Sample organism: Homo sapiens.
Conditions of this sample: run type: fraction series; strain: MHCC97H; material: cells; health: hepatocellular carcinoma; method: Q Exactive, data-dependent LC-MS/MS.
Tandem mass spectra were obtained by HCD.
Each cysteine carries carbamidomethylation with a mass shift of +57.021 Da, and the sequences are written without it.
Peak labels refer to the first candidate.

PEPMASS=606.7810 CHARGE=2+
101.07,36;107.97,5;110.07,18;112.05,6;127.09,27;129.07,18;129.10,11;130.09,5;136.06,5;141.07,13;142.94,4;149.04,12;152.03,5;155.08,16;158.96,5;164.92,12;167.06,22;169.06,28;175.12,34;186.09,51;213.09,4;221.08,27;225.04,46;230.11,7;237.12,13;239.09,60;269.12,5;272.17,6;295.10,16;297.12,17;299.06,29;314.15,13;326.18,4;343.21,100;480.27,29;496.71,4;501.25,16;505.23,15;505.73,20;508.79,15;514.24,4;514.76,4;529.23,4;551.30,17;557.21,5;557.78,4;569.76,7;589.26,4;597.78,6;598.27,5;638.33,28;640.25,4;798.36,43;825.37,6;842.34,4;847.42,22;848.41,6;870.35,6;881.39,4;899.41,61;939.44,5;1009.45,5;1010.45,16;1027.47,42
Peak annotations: 101.07 imm. Q; 110.07 imm. H; 169.06 b2-NH3; 175.12 y1; 186.09 b2; 230.11 internal-QT; 297.12 b3-NH3; 314.15 b3; 326.18 y3-NH3; 343.21 y3; 480.27 y4; 505.23 y9-H2O++; 505.73 y9-NH3++; 514.24 y9++; 551.30 y5; 557.21 b5-H2O; 569.76 y10-NH3++; 597.78 p-H2O++; 598.27 p-NH3++; 638.33 y6; 798.36 y7; 870.35 b8; 899.41 y8; 1010.45 y9-NH3; 1027.47 y9
Candidate: GQQTCSAHPAR
Confidence: 0.99
Modified residues: only the fixed ones; Theoretical neutral mass: 1211.5466 Da; Protein: H/ACA ribonucleoprotein complex subunit 3 (NOP10, Q9NPE3); Location: 24-34; Stretches of unproven order: G1-Q2, P9-A10